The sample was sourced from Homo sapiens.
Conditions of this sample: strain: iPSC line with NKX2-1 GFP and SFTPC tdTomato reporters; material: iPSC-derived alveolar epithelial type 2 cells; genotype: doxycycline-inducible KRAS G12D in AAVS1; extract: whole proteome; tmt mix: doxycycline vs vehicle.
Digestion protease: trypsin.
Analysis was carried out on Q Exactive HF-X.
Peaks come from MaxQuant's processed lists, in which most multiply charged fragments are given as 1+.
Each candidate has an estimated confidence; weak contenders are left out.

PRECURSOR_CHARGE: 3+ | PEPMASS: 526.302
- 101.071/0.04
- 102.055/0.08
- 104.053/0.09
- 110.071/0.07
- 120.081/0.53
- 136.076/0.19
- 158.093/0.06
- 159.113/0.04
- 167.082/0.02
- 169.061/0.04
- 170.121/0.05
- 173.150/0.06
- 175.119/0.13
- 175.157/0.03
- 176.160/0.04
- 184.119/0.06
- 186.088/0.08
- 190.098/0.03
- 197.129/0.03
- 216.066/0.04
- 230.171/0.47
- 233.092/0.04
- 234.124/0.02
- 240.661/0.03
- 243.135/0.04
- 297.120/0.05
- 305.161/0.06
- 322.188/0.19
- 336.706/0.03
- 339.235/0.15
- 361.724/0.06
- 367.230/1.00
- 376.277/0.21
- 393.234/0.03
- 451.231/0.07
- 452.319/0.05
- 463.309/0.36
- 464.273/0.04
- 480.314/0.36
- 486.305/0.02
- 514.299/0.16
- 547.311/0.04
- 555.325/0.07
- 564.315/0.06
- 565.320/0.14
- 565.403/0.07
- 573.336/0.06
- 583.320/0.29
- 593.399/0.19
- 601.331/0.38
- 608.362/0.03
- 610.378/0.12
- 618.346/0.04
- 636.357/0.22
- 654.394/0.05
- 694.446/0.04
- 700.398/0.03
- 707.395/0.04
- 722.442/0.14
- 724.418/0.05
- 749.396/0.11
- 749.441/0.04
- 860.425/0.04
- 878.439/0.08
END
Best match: (tmt)-HILEMNFSK(tmt)
Conf.: almost certain
Other candidates: none found
Modified residues: a TMT 6/10/11-plex tag on the N-terminus and a TMT 6/10/11-plex tag on K9
Calculated mass: 1575.8849 Da
Cleavages seen: 8 of 8
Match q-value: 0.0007
Protein: Protein Wiz (WIZ, O95785)
Position in protein: 1622-1630
Peak labels: 367.230 -> b1; 120.081 -> F immonium; 230.171 -> cleaved tag; 463.309 -> y2; 480.314 -> b2; 376.277 -> y1; 593.399 -> b3; 339.235 -> a1; 722.442 -> b4; 610.378 -> y3; 104.053 -> M immonium; 102.055 -> E immonium; 110.071 -> H immonium; 565.403 -> a3; 361.724 -> b4^2; 184.119 -> b1^2; 452.319 -> a2; 724.418 -> y4; 243.135 -> int. LE; 694.446 -> a4; 707.395 -> y4-NH3; 240.661 -> b2^2